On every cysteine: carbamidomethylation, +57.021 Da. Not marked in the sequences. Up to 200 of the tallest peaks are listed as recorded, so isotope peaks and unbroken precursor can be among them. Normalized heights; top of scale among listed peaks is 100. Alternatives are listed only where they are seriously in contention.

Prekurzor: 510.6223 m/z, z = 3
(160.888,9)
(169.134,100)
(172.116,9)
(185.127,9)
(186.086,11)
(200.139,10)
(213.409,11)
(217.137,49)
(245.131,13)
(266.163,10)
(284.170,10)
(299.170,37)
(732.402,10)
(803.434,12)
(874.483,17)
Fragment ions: 284.170 (y2 +HK) | 732.402 (y6) | 803.434 (y7 +A) | 874.483 (y8 +A) | 245.131 (b2 +LM) | 217.137 (a2) | 299.170 (int. LAN)
Match: LMLANLAAALYTHK (highly likely, 90%)
Modified residues: none; Calculated monoisotopic mass: 1528.8436 Da; Precursor error: +1.0 ppm; Cleavages seen: 5 of 13; From protein: Large ribosomal subunit protein bL17 (rplQ, A0A4Y4B5E9); Residues: 19-32; Residues the ladder does not order: L1-M2, L3-L6, A9-T12, H13-K14

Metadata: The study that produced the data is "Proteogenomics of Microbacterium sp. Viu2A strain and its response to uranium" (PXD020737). Species of origin: Microbacterium sp. Sample conditions: strain: Viu2A. Digestion was done with trypsin. The instrument was Q Exactive HF.